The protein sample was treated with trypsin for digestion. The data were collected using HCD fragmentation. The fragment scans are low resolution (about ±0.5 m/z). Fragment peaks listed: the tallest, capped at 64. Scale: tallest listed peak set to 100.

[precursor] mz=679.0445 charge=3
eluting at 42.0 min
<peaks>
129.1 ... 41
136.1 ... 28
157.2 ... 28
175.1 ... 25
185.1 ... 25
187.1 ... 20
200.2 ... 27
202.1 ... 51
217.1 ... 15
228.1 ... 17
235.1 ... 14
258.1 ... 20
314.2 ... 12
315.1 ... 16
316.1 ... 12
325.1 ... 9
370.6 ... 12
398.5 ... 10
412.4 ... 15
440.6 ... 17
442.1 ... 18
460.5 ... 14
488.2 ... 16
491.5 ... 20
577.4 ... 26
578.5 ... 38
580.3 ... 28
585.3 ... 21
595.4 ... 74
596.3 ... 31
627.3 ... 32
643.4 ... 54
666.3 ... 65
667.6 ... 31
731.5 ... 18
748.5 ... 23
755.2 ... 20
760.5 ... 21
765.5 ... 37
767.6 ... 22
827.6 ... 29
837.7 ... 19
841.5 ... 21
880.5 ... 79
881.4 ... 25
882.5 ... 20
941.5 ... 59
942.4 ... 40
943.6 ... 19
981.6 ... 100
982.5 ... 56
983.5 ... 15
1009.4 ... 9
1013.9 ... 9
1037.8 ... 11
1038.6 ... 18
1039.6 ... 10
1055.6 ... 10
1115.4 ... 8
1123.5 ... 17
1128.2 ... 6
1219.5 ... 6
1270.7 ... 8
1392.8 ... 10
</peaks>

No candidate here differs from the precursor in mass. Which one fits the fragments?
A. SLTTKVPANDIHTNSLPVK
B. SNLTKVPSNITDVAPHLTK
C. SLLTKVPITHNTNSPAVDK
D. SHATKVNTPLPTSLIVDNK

B, i.e. SNLTKVPSNITDVAPHLTK. Totals of matched b and y ions: 2 for A, 17 for B, 4 for C and 1 for D.

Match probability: 99%
Peak identities: 129.1 y1-18 | 185.1 b2-17 | 202.1 b2 | 315.1 b3 | 370.6 b7^2+ | 491.5 y9^2+ | 577.4 y5-18 | 578.5 b11^2+ | 595.4 y5 | 596.3 y5 M+1 | 643.4 b6 | 666.3 y6 | 748.5 y7-17 | 760.5 b15-18^2+ | 765.5 y7 | 827.6 b8 | 880.5 y8 | 881.4 y8 M+1 | 941.5 b9 | 942.4 b9 M+1 | 981.6 y9 | 982.5 y9 M+1 | 1270.7 b12 | 1392.8 y13